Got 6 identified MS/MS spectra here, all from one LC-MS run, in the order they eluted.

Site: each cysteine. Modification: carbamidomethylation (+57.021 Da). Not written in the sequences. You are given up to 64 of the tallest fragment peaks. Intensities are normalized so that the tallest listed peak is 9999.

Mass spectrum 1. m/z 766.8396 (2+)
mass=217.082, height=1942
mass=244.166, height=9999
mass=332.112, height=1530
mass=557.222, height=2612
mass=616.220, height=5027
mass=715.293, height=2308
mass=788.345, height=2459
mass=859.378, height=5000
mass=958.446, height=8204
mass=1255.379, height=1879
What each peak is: 244.17 is y2+, 958.45 is y10+, 859.38 is y9+, 557.22 is b6-H2O+, 788.35 is y8+, 217.08 is b2+, 332.11 is b3+
Assignment: TDDSGVVAGDGEADPK
P(correct): 0.90
Lower-ranked matches: none close
Theoretical neutral mass: 1531.6638 Da
Share of listed intensity explained: 78%
Source protein: CDC5-like protein (cdc5, A7UP12)
Order not fixed by the main ion series: T1-D2, S4-V6, G9-D14, P15-K16

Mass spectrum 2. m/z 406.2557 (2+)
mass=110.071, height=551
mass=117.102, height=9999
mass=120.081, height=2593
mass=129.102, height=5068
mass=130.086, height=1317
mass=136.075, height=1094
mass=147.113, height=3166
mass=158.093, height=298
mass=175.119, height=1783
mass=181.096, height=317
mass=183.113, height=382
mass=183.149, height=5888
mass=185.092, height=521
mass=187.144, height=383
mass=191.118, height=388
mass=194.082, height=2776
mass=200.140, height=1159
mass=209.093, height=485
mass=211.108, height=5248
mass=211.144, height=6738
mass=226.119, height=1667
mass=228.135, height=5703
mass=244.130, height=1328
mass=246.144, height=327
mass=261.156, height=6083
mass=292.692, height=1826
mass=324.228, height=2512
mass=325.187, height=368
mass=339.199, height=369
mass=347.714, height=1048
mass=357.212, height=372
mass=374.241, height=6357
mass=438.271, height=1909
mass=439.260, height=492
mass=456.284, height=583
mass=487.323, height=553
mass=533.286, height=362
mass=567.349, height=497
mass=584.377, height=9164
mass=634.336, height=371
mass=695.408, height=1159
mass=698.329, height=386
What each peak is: 584.38 is y5+, 211.14 is internal PI, 374.24 is y3+, 261.16 is y2+, 183.15 is internal PI-CO, 228.14 is b2+, 211.11 is b2-NH3+, 129.10 is y1-H2O+, 147.11 is y1+, 324.23 is internal PIL, 438.27 is b4+, 292.69 is y5++, 226.12 is internal QP, 244.13 is y2-NH3+, 130.09 is y1-NH3+, 200.14 is a2+, 695.41 is y6-NH3+, 487.32 is y4+, 567.35 is y5-NH3+, 357.21 is y3-NH3+, 325.19 is b3+
Assignment: VQPILNK
P(correct): 0.99
Lower-ranked matches: none close
Theoretical neutral mass: 810.4963 Da
Share of listed intensity explained: 73%
Source protein: Eukaryotic translation initiation factor 3 subunit A (A0A3Q7HZS6)
Order not fixed by the main ion series: V1-Q2

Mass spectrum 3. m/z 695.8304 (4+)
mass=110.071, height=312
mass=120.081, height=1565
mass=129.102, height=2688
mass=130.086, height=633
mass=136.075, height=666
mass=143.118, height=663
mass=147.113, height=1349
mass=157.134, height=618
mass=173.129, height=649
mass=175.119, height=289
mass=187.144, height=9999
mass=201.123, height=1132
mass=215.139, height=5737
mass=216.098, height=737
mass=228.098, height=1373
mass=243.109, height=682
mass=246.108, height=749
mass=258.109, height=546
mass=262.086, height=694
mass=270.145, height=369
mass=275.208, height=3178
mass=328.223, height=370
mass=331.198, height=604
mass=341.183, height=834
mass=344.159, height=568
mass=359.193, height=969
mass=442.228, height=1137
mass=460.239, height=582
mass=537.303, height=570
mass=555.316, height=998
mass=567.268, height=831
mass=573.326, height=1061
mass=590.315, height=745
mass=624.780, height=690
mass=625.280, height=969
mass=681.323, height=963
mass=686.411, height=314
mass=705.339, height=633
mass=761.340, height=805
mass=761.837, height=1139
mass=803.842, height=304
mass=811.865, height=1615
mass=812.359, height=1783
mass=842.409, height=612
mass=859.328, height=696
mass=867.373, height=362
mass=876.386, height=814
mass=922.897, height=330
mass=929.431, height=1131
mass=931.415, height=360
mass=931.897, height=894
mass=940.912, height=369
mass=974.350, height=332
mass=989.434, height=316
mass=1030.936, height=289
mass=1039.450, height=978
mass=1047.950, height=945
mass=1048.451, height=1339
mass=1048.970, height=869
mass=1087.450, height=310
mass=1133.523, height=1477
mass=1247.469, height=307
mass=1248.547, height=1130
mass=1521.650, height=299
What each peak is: 187.14 is a2+, 215.14 is b2+, 275.21 is y2+, 129.10 is y1-H2O+, 811.87 is y14++, 120.08 is immonium F, 1133.52 is y10+, 228.10 is internal SSA-H2O, 147.11 is y1+, 1048.45 is y18++ M+1, 761.84 is y13++ M+1, 201.12 is internal IS, 929.43 is y8+, 1248.55 is y11+, 573.33 is b6+, 555.32 is b6-H2O+, 1039.45 is y18-NH3++, 625.28 is y11++ M+1, 359.19 is internal ISSA, 681.32 is y12++, 1047.95 is y18++, 931.90 is y16-NH3++, 567.27 is y10++, 876.39 is y15++, 761.34 is y13++, 246.11 is internal SSA, 590.32 is y5+, 216.10 is internal TN, 262.09 is internal TC, 624.78 is y11++, 243.11 is internal NQ, 173.13 is internal IS-CO, 130.09 is y1-NH3+, 705.34 is y6+, 842.41 is y7+, 344.16 is internal TNQ, 258.11 is internal QE, 328.22 is b3+, 867.37 is y15-H2O++, 931.42 is y16-H2O++, 686.41 is b7+, 110.07 is immonium H, 1521.65 is y13+
Assignment: TLISSAITNQETCLDGFSHDEADKK
P(correct): 0.99
Lower-ranked matches: none close
Theoretical neutral mass: 2779.2971 Da
Share of listed intensity explained: 82%
Order not fixed by the main ion series: T1-L2, S4-A6, T8-Q10, G16-F17, E21-D23

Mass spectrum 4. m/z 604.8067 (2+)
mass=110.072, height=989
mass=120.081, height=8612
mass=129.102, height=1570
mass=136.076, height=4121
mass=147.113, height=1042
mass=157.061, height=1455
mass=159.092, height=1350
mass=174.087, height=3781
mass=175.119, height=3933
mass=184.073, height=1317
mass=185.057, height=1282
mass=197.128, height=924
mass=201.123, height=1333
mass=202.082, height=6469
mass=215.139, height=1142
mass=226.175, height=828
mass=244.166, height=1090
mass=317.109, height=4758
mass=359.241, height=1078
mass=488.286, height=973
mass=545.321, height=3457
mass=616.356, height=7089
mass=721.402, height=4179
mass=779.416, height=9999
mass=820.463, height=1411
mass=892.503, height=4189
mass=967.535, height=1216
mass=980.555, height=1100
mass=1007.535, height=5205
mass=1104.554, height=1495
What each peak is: 779.42 is y6+, 616.36 is y5+, 202.08 is b2+, 1007.54 is y8+, 317.11 is b3+, 892.50 is y7+, 136.08 is immonium Y, 175.12 is y1+, 174.09 is a2+, 545.32 is y4+, 159.09 is immonium W, 184.07 is b2-H2O+, 185.06 is b2-NH3+, 359.24 is y3+
Assignment: NSDLYAWIAR
P(correct): 0.99
Lower-ranked matches: none close
Theoretical neutral mass: 1207.5986 Da
Share of listed intensity explained: 66%
Source protein: Protein INVOLVED IN DE NOVO 2 (LOC101256002, A0A3Q7GTD8)
Order not fixed by the main ion series: N1-S2, I8-A9

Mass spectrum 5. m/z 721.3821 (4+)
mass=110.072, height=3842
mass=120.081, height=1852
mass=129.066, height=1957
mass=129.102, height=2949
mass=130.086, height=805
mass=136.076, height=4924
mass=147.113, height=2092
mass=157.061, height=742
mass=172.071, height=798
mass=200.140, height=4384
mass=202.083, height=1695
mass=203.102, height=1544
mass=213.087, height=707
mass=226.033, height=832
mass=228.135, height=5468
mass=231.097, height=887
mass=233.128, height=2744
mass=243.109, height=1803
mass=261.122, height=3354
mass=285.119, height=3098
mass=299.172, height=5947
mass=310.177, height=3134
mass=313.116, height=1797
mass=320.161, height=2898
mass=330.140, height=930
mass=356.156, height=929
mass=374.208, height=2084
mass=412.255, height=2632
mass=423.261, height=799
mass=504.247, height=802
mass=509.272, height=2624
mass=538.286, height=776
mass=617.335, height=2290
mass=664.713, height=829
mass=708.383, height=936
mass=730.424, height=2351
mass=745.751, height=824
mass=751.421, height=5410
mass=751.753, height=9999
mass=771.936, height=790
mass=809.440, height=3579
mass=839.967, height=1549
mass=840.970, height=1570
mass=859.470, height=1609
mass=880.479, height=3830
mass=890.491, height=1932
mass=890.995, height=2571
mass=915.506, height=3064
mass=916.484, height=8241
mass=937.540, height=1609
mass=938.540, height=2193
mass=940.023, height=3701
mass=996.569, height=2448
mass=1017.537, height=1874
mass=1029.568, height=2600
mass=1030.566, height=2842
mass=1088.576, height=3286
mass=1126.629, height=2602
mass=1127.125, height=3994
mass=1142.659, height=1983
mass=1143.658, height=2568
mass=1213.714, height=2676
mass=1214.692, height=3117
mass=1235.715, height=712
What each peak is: 751.75 is y20+++ M+1, 751.42 is y20+++, 136.08 is immonium Y, 1127.13 is y20++ M+1, 110.07 is immonium H, 880.48 is y8+, 940.02 is y17++, 809.44 is y7+, 1088.58 is y10+, 310.18 is y2+, 129.10 is y1-H2O+, 509.27 is y9++, 1126.63 is y20++, 891.00 is y16++ M+1, 996.57 is y18++, 147.11 is y1+, 374.21 is internal PYI, 129.07 is b2+, 890.49 is y16++, 1017.54 is y9+, 243.11 is b3+, 313.12 is b4-NH3+, 839.97 is y15++, 330.14 is b4+, 664.71 is y18+++, 130.09 is y1-NH3+, 423.26 is y3+, 538.29 is y4+
Assignment: AGNSATEPYIVTHNLLLAHATAVDIYK
P(correct): 0.99
Lower-ranked matches: none close
Theoretical neutral mass: 2881.4974 Da
Share of listed intensity explained: 48%
Source protein: Beta-glucosidase (LOC101256510, A0A3Q7EAX7)
Order not fixed by the main ion series: A1-G2, A5-E7, P8-Y9, H13-L17, T21-V23
Probable co-eluting peptide: NIALLGEIGLSANR/2 at m/z 720.91, with 228.14 is b2+, 299.17 is b3+, 412.26 is b4+, 617.34 is y6+, 730.42 is y7+, 859.47 is y8+, 916.48 is y9+, 1029.57 is y10+, 1142.66 is y11+

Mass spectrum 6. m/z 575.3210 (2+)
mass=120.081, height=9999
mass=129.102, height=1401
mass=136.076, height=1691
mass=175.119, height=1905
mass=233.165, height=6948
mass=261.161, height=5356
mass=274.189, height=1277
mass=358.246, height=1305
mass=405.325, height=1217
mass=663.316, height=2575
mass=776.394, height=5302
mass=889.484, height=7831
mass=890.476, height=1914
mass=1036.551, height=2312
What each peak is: 120.08 is immonium F, 889.48 is y7+, 233.17 is a2+, 261.16 is b2+, 776.39 is y6+, 663.32 is y5+, 1036.55 is y8+, 175.12 is y1+, 274.19 is y2+
Assignment: IFLLMEEVR
P(correct): 0.99
Lower-ranked matches: none close
Theoretical neutral mass: 1148.6264 Da
Share of listed intensity explained: 85%
Source protein: PX domain-containing protein (A0A3Q7HZM0)
Order not fixed by the main ion series: M5-E7

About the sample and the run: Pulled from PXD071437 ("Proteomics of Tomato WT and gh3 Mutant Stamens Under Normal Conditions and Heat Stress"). Organism: Solanum lycopersicum. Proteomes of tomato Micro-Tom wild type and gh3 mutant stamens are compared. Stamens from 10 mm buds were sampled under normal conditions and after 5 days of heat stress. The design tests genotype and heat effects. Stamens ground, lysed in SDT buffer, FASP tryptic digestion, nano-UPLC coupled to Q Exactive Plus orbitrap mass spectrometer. The protease here was trypsin.